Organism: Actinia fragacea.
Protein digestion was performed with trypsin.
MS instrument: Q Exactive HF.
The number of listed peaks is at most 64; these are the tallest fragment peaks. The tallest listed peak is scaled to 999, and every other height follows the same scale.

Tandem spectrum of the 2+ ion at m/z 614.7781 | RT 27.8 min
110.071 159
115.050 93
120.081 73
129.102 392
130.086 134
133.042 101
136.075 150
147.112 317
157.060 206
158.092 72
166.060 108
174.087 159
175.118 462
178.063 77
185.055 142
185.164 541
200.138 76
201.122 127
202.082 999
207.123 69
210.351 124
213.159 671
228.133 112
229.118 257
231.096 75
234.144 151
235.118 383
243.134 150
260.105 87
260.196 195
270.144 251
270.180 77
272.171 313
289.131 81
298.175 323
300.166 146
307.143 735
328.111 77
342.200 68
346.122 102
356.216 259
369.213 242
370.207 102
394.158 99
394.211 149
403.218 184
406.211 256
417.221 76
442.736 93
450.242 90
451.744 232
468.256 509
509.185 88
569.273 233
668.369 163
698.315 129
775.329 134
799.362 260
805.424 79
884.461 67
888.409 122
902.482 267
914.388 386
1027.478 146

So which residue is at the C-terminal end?
Lysine, written K.

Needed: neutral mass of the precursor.
1227.542 Da, from (m/z − 1.00728) × 2.

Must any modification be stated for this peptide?
Yes, this peptide has carbamidomethylation on C9.

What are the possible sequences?
  SNLDTEYVC(cam)K, probability 99%

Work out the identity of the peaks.
129.102 y1-H2O
130.086 y1-NH3
133.042 C(cam) immonium
136.075 Y immonium
147.112 y1
174.087 a2
185.055 b2-NH3
202.082 b2
289.131 y2-H2O
307.143 y2
328.111 int DTE-H2O
346.122 int DTE
394.158 int TEY
406.211 y3
509.185 int DTEY
569.273 y4
698.315 y5
799.362 y6
914.388 y7
1027.478 y8

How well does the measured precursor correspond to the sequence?
The theoretical value, m/z 614.7794, yields a relative error of -2.0 ppm.

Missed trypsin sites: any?
None.